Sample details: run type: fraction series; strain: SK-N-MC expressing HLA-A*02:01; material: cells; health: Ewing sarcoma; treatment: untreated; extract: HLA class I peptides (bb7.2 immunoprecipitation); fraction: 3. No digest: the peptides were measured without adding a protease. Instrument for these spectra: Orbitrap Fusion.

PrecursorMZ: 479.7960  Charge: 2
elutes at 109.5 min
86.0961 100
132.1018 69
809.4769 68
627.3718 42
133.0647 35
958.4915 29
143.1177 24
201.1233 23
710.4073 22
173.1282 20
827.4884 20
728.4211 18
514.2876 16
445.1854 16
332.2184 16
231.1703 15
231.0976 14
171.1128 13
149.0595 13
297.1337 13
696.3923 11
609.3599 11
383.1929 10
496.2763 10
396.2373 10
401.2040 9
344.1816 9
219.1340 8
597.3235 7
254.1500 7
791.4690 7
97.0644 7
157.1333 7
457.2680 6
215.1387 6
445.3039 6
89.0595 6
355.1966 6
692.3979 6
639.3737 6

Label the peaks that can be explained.
imm(L/I) (86.10), y1 (132.10), a2 (143.12), b2 (171.11), int. TV-CO (173.13), int. TV (201.12), int. LT (215.14), int. TE (231.10), y2 (231.17), b3-H2O (254.15), y3 (332.22), int. LTE (344.18), b4-H2O (383.19), b4 (401.20), y4 (445.30), int. LTEL (457.27), b5-H2O (496.28), b5 (514.29), b6-H2O (609.36), b6 (627.37), b7-H2O (710.41), b7 (728.42), b8-H2O (809.48), b8 (827.49)

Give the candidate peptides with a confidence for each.
  GLTELITVI	99%

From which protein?
Peroxisomal biogenesis factor 3 (PEX3, P56589), residues 175 to 183.